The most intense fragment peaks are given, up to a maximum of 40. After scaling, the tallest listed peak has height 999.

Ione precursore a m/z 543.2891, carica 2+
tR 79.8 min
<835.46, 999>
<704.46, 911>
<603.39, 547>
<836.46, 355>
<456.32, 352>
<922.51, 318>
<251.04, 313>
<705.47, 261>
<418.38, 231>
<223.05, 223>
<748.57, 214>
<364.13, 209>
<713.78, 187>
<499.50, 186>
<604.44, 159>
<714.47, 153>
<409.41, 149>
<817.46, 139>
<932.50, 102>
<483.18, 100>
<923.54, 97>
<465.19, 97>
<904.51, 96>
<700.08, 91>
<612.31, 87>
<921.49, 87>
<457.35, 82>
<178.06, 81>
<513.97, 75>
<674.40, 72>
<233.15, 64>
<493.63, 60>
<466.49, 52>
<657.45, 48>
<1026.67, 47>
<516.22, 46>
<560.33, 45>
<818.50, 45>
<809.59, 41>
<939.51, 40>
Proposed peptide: YSMTFPLVK
Posterior probability: 99%
Modified residues: none; Precursor error: +0.9 ppm; Share of listed intensity explained: 79%; Bonds covered: 6 of 8; Protein's organism: Mesomycoplasma hyopneumoniae; Precursor neutral mass: 1084.564 Da
Fragment ions:
<835.46, 999> [y7]
<704.46, 911> [y6]
<603.39, 547> [y5]
<836.46, 355> [y7 M+1]
<456.32, 352> [y4]
<922.51, 318> [y8]
<251.04, 313> [b2]
<705.47, 261> [y6 M+1]
<418.38, 231> [y7++]
<223.05, 223> [a2]
<748.57, 214> [?]
<364.13, 209> [b3-H2O]
<713.78, 187> [?]
<499.50, 186> [?]
<604.44, 159> [y5 M+1]
<714.47, 153> [?]
<409.41, 149> [y7-H2O++]
<817.46, 139> [y7-H2O]
<932.50, 102> [?]
<483.18, 100> [b4]
<923.54, 97> [y8 M+1]
<465.19, 97> [b4-H2O]
<904.51, 96> [y8-H2O]
<700.08, 91> [?]
<612.31, 87> [b5-H2O]
<921.49, 87> [b8-H2O]
<457.35, 82> [y4 M+1]
<178.06, 81> [?]
<513.97, 75> [?]
<674.40, 72> [?]
<233.15, 64> [b2-H2O]
<493.63, 60> [?]
<466.49, 52> [?]
<657.45, 48> [?]
<1026.67, 47> [?]
<516.22, 46> [?]
<560.33, 45> [?]
<818.50, 45> [?]
<809.59, 41> [?]
<939.51, 40> [b8]

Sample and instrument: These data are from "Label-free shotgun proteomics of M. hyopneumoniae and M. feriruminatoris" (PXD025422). The study's record names Mesomycoplasma hyopneumoniae 232 and Mycoplasma feriruminatoris. The sample was digested using trypsin. The mass spectrometer used was LTQ Orbitrap Velos, with CID as the fragmentation method. Fragment m/z values are accurate only to about 0.5.